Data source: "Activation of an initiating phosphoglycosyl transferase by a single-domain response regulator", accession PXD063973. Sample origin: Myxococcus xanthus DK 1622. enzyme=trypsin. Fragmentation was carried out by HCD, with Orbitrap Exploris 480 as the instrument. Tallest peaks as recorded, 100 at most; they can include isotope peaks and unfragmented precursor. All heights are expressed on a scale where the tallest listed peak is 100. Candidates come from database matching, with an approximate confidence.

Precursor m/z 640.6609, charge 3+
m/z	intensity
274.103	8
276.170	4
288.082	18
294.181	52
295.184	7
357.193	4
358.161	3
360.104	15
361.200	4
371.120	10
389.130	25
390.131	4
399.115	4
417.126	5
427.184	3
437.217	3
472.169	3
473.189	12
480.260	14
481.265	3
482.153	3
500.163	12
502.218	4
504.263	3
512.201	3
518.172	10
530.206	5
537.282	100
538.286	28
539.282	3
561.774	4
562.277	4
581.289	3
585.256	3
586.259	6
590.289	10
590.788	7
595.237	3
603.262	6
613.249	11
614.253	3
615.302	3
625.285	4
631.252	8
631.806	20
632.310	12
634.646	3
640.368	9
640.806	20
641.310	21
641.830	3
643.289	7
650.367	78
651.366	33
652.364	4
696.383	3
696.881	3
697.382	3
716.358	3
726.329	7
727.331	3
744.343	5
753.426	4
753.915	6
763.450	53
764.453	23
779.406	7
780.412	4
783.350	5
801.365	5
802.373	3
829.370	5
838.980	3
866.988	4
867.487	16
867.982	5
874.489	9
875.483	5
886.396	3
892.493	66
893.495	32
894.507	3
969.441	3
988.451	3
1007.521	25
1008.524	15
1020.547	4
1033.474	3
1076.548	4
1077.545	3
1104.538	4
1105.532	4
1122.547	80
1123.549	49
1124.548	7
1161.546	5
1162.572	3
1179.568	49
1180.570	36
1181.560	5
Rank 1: EVTGGLDEVQIQTLFDR
Estimated confidence: tentative
Other contenders: EVTGGLDEVQIQTIFDR - tentative
The sequence fits with Ile and with Leu.
Peak annotations for the first candidate:
ion	m/z
y3	437.217
y6	779.406
y6 isotope	780.412
b8-H2O	783.350
b8	801.365
b8 isotope	802.373
y7-H2O	874.489
y7	892.493
y7 isotope	893.495
y8	1020.547